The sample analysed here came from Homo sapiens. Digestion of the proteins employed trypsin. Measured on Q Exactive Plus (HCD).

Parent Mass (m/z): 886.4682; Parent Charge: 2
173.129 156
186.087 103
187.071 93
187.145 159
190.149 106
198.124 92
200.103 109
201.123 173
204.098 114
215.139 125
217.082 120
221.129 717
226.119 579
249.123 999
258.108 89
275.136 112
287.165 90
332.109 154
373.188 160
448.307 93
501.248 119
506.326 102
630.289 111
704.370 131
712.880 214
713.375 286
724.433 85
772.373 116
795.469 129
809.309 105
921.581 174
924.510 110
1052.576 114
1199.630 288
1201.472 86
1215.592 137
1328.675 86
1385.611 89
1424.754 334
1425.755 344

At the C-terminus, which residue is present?
The residue is leucine or isoleucine (L/I).

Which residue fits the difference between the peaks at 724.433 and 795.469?
Observed 71.036, residue mass 71.037, matched to alanine (A).

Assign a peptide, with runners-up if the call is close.
TFVPQFQEAAFANGK[+4.0251]L (firm, 99%)

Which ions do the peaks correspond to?
186.087: int. AN; 190.149: int. GK[+4.0251]; 198.124: int. PQ-CO; 221.129: a2; 226.119: int. PQ; 249.123: b2; 258.108: int. QE; 373.188: int. PQF; 501.248: int. PQFQ; 506.326: y5; 630.289: int. PQFQE; 704.370: y13-NH3 2+; 712.880: y13 2+; 713.375: y13 2+ isotope; 724.433: y7; 795.469: y8; 924.510: y9; 1052.576: y10; 1199.630: y11; 1424.754: y13; 1425.755: y13 isotope

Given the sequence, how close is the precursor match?
The calculated m/z comes out at 886.4694, for an error of -1.4 ppm.

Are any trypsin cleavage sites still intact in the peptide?
There are none.

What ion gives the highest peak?
The m/z 249.123 peak is b2, meaning the first 2 residues (TF), charge 1+.

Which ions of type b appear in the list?
b2.